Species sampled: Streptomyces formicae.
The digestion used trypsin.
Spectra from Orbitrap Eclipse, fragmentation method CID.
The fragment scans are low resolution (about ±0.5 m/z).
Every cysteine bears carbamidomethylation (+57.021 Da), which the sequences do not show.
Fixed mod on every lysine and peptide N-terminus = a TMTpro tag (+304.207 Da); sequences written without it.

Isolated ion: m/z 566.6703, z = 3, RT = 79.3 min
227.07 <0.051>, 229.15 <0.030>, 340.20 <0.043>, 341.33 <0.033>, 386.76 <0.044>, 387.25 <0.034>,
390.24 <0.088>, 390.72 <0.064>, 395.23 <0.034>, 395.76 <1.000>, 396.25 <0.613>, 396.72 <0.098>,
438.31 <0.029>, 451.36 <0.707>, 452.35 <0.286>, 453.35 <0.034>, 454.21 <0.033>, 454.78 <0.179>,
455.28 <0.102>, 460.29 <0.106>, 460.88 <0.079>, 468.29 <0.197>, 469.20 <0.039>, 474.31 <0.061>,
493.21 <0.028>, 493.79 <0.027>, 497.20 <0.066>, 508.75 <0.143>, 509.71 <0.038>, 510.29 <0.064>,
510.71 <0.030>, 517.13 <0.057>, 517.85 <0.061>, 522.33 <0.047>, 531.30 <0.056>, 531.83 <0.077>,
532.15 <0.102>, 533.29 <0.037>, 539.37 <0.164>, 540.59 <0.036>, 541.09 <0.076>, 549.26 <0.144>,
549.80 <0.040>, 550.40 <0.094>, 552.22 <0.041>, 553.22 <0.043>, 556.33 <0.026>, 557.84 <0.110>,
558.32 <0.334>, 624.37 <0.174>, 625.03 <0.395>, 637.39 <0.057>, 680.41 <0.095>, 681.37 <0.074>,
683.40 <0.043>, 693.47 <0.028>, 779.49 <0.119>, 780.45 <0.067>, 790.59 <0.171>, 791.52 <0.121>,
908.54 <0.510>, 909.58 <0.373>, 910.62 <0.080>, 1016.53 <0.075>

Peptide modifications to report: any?
No modification to report.

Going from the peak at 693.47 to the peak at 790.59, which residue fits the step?
The peaks are 97.12 apart, matching proline (P) with residue mass 97.05.

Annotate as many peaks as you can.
{"b4(2+)": 390.24, "y4(2+)": 395.76, "y1": 451.36, "y1 13C": 452.35, "b5(2+)": 454.78, "y5(2+)": 460.29, "b3": 680.41, "y3": 693.47, "b4": 779.49, "b4 13C": 780.45, "y4": 790.59, "b5": 908.54, "b5 13C": 909.58}

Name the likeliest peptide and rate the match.
EFVVEPELK
Certainty: confident, 99%

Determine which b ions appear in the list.
b3, b4 and b5.

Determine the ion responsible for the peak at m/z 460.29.
m/z 460.29 is due to y5(2+), that is, the last 5 residues (EPELK), charge 2+.

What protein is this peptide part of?
S-adenosylmethionine synthase (metK, A0A291Q450), residues 216 to 224.

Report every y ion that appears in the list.
y1, y3, y4 and y5.